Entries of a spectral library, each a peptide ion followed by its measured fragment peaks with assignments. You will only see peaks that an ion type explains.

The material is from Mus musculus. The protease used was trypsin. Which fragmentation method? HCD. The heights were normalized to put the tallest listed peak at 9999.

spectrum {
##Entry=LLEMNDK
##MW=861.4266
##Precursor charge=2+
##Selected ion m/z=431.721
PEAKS
84.04[880] immonium E-H2O
84.08[3413] immonium K-NH3
86.10[9999] immonium L/I
129.10[5613] y1-H2O
130.09[4065] y1-NH3
147.11[5193] y1
199.18[4993] a2
227.18[1234] b2
376.18[1083] y3
507.22[1012] y4
636.26[2452] y5
}
Reliability: fairly confident, 95%

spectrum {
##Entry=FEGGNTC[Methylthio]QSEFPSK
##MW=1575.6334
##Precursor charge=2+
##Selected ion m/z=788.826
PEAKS
120.08[9398] immonium F
129.10[1349] y1-H2O
130.09[570] y1-NH3
147.11[1297] y1
185.09[732] PS internal
216.10[470] NT internal
216.13[499] y2-H2O
234.14[1658] y2
249.12[9325] a2
277.12[4328] b2
313.19[865] y3-H2O
330.14[546] GGNT internal
331.20[9999] y3
334.14[943] b3
478.27[3845] y4
488.18[633] b5-NH3
505.20[477] b5
607.31[839] y5
694.34[2367] y6
805.37[620] y7-NH3
822.40[1461] y7
952.33[700] b9-H2O
953.32[828] b9-NH3
970.34[807] b9
971.40[3701] y8
1072.44[2469] y9
1186.49[1119] y10
1243.51[1045] y11
1282.52[557] y12-H2O
1283.51[1198] y12-NH3
1300.53[7363] y12
1429.57[638] y13
}
Reliability: confident, 99%

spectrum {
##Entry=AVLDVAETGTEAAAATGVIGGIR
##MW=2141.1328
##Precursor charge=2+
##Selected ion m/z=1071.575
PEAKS
143.12[1538] a2
171.11[3794] b2
175.12[1494] y1
215.10[654] DV internal
229.12[989] LD internal
284.20[969] b3
286.14[1498] DVA internal
300.15[660] VAE internal
328.19[2383] VLD internal
345.22[662] y3
399.22[6386] b4
402.25[2469] y4
470.30[1224] a5
498.29[1559] b5
515.33[2151] y5
569.33[1133] b6
671.42[2265] y7
698.37[989] b7
772.47[3132] y8
843.50[4536] y9
914.54[4619] y10
985.58[5478] y11
1056.61[6669] y12
1185.66[3667] y13
1286.70[3393] y14
1325.72[1129] y15-H2O
1343.73[9999] y15
1426.76[1090] y16-H2O
1444.77[8681] y16
1555.81[1463] y17-H2O
1573.82[5502] y17
1626.84[1165] y18-H2O
1644.85[6762] y18
1858.95[737] y20
}
Reliability: confident, 99%

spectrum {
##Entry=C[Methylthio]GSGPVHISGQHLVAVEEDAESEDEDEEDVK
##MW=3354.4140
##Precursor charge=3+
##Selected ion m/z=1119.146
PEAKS
147.11[811] y1
246.18[1557] y2
361.21[697] y3
490.25[1077] y4
603.76[9999] b12++
619.29[1756] y5
656.26[741] a7
660.30[8866] b13++
684.26[1950] b7
709.84[6010] b14++
734.32[1268] y6
745.35[5644] b15++
794.89[1339] b16++
797.34[1525] b8
859.41[1262] b17++
863.36[1557] y7
978.39[1590] y8
981.45[1534] b19++
1016.96[789] b20++
1069.46[5546] b11
1107.43[1010] y9
1194.46[3601] y10
1206.51[1899] b12
1319.60[1238] b13
1323.51[1736] y11
1394.55[2259] y12
1418.67[1388] b14
1489.70[779] b15
1509.57[2109] y13
1638.61[1717] y14
1749.65[911] y15-H2O
1767.65[2389] y15
1866.72[1432] y16
1937.76[2049] y17
}
Reliability: confident, 99%

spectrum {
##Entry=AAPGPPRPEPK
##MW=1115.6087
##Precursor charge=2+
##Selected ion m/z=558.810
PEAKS
84.08[665] immonium K-NH3
115.09[791] a2
129.10[785] y1-H2O
143.08[223] b2
147.11[323] y1
155.08[437] PG internal
226.16[282] y2-H2O
244.17[2200] y2
410.74[1882] y7++
439.25[275] y8++
478.77[283] y9-H2O++
487.77[9999] y9++
523.30[335] y10++
723.42[379] y6
820.46[1286] y7
873.46[590] b9
877.49[1292] y8
974.54[336] y9
}
Reliability: confident, 99%